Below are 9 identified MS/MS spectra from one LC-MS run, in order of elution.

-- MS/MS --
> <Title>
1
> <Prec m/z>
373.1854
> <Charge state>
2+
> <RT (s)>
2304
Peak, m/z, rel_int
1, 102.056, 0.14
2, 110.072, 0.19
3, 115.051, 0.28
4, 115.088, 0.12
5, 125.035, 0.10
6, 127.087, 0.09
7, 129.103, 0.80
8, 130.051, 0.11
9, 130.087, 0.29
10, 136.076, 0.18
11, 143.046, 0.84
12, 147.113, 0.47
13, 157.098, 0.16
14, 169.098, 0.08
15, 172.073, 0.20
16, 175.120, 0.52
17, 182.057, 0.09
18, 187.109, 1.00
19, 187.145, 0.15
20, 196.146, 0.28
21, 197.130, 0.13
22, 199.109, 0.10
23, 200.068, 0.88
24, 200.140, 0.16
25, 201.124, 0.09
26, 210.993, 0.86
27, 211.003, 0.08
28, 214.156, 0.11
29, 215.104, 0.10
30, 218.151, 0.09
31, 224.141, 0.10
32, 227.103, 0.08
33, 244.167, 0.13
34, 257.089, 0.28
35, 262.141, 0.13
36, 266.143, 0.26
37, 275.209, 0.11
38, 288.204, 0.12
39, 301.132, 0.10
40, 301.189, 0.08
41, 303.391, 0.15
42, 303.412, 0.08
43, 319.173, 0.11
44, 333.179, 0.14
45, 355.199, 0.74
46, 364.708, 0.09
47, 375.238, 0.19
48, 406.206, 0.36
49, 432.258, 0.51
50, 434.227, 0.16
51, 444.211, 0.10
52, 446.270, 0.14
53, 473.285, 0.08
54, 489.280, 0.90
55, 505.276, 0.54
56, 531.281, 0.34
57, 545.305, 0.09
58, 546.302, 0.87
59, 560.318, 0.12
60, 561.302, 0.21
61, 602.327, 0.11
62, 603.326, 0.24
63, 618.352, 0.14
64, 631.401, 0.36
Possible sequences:
1) (+27.99)-GGGGGGSIR (0.90)
What each peak is: a2+ = 115.051 | b2-H2O+ = 125.035 | b2+ = 143.046 | a3+ = 172.073 | y1+ = 175.120 | b3-H2O+ = 182.057 | b3+ = 200.068 | b4+ = 257.089 | y2+ = 288.204 | y3+ = 375.238 | y4+ = 432.258 | y5+ = 489.280 | y6+ = 546.302 | y7+ = 603.326

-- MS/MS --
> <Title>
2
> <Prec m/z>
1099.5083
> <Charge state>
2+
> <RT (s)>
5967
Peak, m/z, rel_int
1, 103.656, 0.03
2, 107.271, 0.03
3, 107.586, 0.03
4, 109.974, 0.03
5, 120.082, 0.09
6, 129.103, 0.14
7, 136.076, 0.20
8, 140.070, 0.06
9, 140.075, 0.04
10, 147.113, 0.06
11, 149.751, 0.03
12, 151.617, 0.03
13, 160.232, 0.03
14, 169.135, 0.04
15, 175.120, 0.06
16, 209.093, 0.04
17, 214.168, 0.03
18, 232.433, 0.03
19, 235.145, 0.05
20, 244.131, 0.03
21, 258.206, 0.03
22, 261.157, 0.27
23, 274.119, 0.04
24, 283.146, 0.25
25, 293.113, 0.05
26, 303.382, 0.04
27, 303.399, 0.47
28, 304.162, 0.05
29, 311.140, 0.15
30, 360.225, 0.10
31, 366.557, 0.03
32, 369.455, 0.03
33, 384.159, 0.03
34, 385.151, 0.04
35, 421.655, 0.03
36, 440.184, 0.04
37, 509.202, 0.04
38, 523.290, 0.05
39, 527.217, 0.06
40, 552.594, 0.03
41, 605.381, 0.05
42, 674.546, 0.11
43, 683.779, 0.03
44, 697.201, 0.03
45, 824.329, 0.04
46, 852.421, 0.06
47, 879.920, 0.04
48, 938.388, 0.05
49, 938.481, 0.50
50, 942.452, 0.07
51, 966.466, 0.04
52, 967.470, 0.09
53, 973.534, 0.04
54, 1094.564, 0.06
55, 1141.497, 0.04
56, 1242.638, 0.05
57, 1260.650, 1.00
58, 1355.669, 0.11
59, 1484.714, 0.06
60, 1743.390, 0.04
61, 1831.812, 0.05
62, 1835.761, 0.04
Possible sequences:
1) FYESWENFKNNNTYVNK as its M+1 isotope (0.99)
What each peak is: Imm-F = 120.082 | y1-H2O+ = 129.103 | Imm-Y = 136.076 | y1+ = 147.113 | y2-NH3+ = 244.131 | y2+ = 261.157 | a2+ = 283.146 | b2+ = 311.140 | y3+ = 360.225 | b3+ = 440.184 | b4-H2O+ = 509.202 | y4+ = 523.290 | b4+ = 527.217 | b6-H2O+ = 824.329 | y7+ = 852.421 | y8+ = 966.466 | y8+ 13C = 967.470 | y9+ = 1094.564 | y11+ = 1355.669 | y12+ = 1484.714

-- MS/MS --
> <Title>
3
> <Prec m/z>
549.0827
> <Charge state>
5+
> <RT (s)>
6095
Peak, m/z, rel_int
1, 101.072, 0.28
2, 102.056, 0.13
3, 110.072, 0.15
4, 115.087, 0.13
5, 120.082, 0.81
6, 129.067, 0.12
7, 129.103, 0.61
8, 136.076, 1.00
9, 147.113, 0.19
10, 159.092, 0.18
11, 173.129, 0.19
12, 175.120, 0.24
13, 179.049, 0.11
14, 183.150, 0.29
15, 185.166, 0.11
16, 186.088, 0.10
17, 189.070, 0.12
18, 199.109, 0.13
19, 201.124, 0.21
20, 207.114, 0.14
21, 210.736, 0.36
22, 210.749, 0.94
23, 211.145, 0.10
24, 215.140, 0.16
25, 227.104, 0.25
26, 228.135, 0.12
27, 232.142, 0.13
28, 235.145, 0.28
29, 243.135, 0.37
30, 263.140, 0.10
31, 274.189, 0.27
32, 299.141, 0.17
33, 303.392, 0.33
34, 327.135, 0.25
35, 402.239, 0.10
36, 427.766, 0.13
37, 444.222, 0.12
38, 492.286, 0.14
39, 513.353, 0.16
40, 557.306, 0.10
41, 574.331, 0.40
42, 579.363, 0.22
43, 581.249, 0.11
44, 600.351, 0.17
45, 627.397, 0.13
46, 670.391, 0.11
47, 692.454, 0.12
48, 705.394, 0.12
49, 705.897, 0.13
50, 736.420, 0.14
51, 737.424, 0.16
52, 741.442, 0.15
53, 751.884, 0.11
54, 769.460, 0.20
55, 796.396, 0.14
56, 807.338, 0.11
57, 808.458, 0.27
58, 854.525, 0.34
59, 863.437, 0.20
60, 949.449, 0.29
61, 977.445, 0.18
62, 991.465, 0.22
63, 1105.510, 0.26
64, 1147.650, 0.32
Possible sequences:
1) GAWEHPEIANPEYVPDDKLYLRK as its M+1 isotope (0.98)
What each peak is: a2+ = 101.072 | Imm-E = 102.056 | Imm-H = 110.072 | b2+ = 129.067 | y1-H2O+ = 129.103 | Imm-Y = 136.076 | y1+ = 147.113 | Imm-W = 159.092 | y6+++ = 274.189 | y9++ = 574.331 | y4+ = 579.363 | b5+ = 581.249 | y5+ = 692.454 | y11++ = 705.394 | y11++ 13C = 705.897 | b7+ = 807.338 | b9+ = 991.465 | b10+ = 1105.510 | y9+ = 1147.650

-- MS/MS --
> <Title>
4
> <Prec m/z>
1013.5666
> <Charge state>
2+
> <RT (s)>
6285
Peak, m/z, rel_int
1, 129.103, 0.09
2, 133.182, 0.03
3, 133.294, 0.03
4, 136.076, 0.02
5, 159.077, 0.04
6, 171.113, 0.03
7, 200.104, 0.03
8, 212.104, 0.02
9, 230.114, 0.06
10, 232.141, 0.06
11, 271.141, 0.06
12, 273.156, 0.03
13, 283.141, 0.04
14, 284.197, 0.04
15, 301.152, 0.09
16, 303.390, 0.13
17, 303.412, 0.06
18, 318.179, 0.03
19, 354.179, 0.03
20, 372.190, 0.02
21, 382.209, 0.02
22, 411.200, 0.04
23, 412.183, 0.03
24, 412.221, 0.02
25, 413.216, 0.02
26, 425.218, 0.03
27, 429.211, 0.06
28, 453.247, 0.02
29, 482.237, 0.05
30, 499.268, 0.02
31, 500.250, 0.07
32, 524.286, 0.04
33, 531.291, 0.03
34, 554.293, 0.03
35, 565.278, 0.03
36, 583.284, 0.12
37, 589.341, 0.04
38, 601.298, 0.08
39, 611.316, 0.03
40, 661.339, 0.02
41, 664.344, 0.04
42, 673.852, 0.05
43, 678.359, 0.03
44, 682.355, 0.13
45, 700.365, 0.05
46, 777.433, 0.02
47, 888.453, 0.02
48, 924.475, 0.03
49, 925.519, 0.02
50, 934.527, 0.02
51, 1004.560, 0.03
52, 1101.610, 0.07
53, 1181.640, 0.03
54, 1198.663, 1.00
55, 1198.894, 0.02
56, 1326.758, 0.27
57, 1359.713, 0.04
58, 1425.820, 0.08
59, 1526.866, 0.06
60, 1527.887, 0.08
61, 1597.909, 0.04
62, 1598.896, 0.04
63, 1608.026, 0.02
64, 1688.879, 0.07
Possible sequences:
1) SAAAQATVKPPVQVFGLEGR (0.99)
What each peak is: b2+ = 159.077 | int GL = 171.113 | int AQ = 200.104 | b3-H2O+ = 212.104 | b3+ = 230.114 | y2+ = 232.141 | int AAQ = 271.141 | a4+ = 273.156 | b4-H2O+ = 283.141 | b4+ = 301.152 | int AQAT = 372.190 | b5-H2O+ = 411.200 | b5-NH3+ = 412.183 | b5+ = 429.211 | b6-H2O+ = 482.237 | b6+ = 500.250 | y5+ = 531.291 | b7-H2O+ = 583.284 | b7+ = 601.298 | y6-NH3+ = 661.339 | y6+ = 678.359 | b8-H2O+ = 682.355 | b8+ = 700.365 | y7+ = 777.433 | y8-NH3+ = 888.453 | b10+ = 925.519 | y18++ = 934.527 | y9+ = 1004.560 | y10+ = 1101.610 | y11-NH3+ = 1181.640 | y11+ = 1198.663 | y12+ = 1326.758 | y13+ = 1425.820 | y14+ = 1526.866 | y15+ = 1597.909

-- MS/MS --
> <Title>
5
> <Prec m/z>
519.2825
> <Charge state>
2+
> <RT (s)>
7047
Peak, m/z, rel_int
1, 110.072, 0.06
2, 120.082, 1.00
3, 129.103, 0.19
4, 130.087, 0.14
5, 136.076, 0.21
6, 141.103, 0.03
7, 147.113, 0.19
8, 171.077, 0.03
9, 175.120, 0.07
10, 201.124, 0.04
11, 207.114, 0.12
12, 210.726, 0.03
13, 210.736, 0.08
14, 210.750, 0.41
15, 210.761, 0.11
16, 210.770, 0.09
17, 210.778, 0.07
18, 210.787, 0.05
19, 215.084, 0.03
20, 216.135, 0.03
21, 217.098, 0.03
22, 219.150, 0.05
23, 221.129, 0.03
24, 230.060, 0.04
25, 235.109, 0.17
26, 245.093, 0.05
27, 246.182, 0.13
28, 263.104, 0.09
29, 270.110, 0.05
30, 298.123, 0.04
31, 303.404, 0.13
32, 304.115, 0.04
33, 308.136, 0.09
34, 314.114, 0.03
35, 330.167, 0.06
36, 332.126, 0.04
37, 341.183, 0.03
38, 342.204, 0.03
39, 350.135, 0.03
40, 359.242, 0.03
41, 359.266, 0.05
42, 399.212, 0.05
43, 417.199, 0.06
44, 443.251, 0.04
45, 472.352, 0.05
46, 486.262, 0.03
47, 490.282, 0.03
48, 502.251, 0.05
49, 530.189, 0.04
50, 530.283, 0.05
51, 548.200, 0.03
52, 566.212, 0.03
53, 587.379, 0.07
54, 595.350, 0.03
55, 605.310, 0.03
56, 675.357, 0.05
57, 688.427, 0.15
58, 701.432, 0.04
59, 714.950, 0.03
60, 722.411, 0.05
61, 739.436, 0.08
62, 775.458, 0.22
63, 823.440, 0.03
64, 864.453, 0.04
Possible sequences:
1) (+27.99)-SFSTDLLVK (0.85)
What each peak is: Imm-F = 120.082 | y1-H2O+ = 129.103 | y1-NH3+ = 130.087 | y1+ = 147.113 | a2+ = 235.109 | b2-H2O+ = 245.093 | y2+ = 246.182 | b2+ = 263.104 | int STD = 304.115 | int TDL = 330.167 | b3-H2O+ = 332.126 | int DLL = 342.204 | b3+ = 350.135 | y3+ = 359.266 | int STDL = 417.199 | int TDLL = 443.251 | y4+ = 472.352 | b5-H2O+ = 548.200 | b5+ = 566.212 | y5+ = 587.379 | y6+ = 688.427 | y7+ = 775.458

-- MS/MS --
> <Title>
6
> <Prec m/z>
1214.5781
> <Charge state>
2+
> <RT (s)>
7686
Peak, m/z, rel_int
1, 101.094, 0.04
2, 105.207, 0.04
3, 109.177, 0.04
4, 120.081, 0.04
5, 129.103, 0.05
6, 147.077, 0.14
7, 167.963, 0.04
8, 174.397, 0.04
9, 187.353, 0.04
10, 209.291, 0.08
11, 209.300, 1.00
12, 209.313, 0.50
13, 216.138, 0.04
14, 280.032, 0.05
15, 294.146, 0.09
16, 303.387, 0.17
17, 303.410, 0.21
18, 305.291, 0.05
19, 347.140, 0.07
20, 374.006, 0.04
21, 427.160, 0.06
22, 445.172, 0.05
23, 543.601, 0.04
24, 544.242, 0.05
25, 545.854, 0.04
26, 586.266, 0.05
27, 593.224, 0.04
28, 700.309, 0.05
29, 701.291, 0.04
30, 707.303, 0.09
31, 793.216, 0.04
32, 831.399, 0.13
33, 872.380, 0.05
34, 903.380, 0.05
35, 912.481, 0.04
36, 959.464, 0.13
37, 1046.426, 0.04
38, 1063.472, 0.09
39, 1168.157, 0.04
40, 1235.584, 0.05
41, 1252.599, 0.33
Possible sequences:
1) SGNADVYLNEIPGGQYTNLQFQ (0.90)
What each peak is: Imm-F = 120.081 | y1+ = 147.077 | y2+ = 294.146 | b5-H2O+ = 427.160 | b5+ = 445.172 | b6+ = 544.242 | b7+ = 707.303 | b10+ = 1063.472 | y11-NH3+ = 1235.584 | y11+ = 1252.599

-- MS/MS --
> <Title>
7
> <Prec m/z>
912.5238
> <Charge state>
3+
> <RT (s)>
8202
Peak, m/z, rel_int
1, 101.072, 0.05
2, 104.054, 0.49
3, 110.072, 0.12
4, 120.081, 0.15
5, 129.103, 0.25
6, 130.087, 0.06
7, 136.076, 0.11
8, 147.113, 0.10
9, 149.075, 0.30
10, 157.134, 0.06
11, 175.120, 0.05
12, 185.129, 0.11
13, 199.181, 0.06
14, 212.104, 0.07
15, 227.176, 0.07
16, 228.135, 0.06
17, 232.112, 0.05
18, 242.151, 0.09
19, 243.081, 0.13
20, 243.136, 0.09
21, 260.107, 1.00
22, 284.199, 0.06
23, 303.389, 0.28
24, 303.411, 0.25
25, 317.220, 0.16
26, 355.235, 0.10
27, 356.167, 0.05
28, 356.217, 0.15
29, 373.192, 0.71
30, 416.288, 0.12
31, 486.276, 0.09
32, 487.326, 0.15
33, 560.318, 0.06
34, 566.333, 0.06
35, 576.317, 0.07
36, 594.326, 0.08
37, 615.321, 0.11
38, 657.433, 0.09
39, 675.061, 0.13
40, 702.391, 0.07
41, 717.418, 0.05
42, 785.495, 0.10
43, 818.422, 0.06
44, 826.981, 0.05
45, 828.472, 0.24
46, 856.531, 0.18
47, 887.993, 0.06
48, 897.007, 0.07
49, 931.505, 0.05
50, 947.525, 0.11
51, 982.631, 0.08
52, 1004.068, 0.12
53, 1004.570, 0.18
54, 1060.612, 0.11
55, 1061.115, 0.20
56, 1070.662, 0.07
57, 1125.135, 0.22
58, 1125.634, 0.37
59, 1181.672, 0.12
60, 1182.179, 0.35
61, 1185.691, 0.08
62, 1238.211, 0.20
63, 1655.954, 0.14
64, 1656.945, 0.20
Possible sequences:
1) MQLLEIITHPGTSKDTIAQAVAVGLK as its M+1 isotope (0.90)
What each peak is: Imm-Q = 101.072 | Imm-M = 104.054 | Imm-H = 110.072 | y1-H2O+ = 129.103 | y1-NH3+ = 130.087 | y1+ = 147.113 | int IA-CO = 157.134 | int IA = 185.129 | int LL-CO = 199.181 | int LL = 227.176 | int AVG = 228.135 | a2+ = 232.112 | int QL = 242.151 | b2-NH3+ = 243.081 | int LE = 243.136 | b2+ = 260.107 | y3+ = 317.220 | int QLL = 355.235 | b3-NH3+ = 356.167 | int LLE = 356.217 | b3+ = 373.192 | y4+ = 416.288 | b4+ = 486.276 | y5+ = 487.326 | b5+ = 615.321 | y7+ = 657.433 | y8+ = 785.495 | y17++ = 828.472 | y9+ = 856.531 | y18-H2O++ = 887.993 | y18++ = 897.007 | y19++ = 947.525 | y20++ = 1004.068 | y20++ 13C = 1004.570 | y21++ = 1060.612 | y21++ 13C = 1061.115 | y11+ = 1070.662 | y22++ = 1125.135 | y22++ 13C = 1125.634 | y23++ = 1181.672 | y23++ 13C = 1182.179 | y12+ = 1185.691 | y24++ = 1238.211 | y17+ = 1655.954 | y17+ 13C = 1656.945

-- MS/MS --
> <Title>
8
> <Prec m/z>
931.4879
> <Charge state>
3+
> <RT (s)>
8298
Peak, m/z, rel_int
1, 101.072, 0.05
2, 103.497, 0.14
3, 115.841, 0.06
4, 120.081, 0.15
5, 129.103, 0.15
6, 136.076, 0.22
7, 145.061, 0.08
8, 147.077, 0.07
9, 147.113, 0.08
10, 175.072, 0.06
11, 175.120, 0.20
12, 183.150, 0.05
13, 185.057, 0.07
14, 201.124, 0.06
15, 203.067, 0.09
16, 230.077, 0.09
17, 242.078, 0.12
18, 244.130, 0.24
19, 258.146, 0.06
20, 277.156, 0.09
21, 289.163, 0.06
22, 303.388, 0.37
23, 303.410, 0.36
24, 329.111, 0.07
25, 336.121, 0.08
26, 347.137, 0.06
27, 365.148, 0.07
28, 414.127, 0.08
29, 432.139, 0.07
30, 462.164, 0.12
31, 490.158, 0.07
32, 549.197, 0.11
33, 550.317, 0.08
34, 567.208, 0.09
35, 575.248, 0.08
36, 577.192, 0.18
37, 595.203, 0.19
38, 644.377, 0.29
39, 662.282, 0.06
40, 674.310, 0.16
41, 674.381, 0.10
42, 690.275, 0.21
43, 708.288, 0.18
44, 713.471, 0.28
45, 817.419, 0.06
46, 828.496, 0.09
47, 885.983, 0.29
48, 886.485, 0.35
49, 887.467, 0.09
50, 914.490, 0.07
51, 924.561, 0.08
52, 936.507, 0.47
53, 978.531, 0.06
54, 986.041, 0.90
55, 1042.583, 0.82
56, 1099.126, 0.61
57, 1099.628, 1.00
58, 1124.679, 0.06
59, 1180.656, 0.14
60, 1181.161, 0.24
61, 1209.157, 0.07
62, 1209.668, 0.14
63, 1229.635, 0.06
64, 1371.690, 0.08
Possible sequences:
1) DSGN(+0.98)GYLIVTPFQLADRDDIVLVNR as its M+1 isotope (0.90)
What each peak is: Imm-Q = 101.072 | Imm-F = 120.081 | Imm-Y = 136.076 | int SG = 145.061 | a2+ = 175.072 | y1+ = 175.120 | b2-H2O+ = 185.057 | int VT = 201.124 | b2+ = 203.067 | int GN(+0.98)G = 230.077 | b3-H2O+ = 242.078 | int YL = 277.156 | y2+ = 289.163 | int N(+0.98)GY = 336.121 | b5-H2O+ = 414.127 | b5+ = 432.139 | y9++ = 550.317 | a6+ = 567.208 | b6-H2O+ = 577.192 | b6+ = 595.203 | b7-H2O+ = 690.275 | b7+ = 708.288 | y6+ = 713.471 | y7+ = 828.496 | y15++ = 885.983 | y15++ 13C = 886.485 | y16++ = 936.507 | y17++ = 986.041 | y18++ = 1042.583 | y19++ = 1099.126 | y9+ = 1099.628 | y20++ = 1180.656 | y20++ 13C = 1181.161

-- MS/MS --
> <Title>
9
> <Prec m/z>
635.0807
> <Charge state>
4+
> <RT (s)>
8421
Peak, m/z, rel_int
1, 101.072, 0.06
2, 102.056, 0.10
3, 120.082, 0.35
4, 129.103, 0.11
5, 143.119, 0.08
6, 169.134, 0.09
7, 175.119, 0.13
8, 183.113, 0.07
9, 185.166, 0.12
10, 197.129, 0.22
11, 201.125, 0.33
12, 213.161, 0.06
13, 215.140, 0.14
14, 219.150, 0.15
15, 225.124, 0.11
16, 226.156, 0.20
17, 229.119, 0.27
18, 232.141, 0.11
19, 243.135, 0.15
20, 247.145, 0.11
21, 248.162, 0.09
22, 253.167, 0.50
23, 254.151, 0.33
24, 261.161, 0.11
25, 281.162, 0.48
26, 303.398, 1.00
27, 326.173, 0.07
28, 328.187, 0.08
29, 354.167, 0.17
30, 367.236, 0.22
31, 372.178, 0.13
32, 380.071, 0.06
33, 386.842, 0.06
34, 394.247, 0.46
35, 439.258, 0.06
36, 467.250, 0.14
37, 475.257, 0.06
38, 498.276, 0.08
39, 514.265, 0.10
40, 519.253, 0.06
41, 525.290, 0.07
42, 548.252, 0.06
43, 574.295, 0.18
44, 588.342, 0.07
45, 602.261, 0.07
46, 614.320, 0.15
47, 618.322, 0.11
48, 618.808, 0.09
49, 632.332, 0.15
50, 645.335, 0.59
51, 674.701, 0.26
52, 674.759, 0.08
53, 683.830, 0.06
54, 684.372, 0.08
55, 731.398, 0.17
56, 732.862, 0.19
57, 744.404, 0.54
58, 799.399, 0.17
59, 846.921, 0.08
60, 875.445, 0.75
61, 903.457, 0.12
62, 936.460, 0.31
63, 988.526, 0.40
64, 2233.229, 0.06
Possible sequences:
1) ELEIFVIDIVESNVHDGIHETK as its M+1 isotope (0.99)
What each peak is: a1+ = 102.056 | Imm-F = 120.082 | y1-H2O+ = 129.103 | a2+ = 215.140 | b2-H2O+ = 225.124 | b2+ = 243.135 | y2+ = 248.162 | int VID = 328.187 | b3-H2O+ = 354.167 | b3+ = 372.178 | b4-H2O+ = 467.250 | int FVID = 475.257 | y4+ = 514.265 | b5-H2O+ = 614.320 | y11++ = 618.808 | b5+ = 632.332 | y6+ = 684.372 | b6+ = 731.398 | y13++ = 732.862 | y7+ = 799.399 | y15++ = 846.921 | y16++ = 903.457 | y8+ = 936.460

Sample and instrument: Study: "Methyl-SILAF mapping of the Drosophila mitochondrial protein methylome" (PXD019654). The biological material was derived from Drosophila melanogaster. Proteolysis: trypsin. Precursor fragmentation: HCD.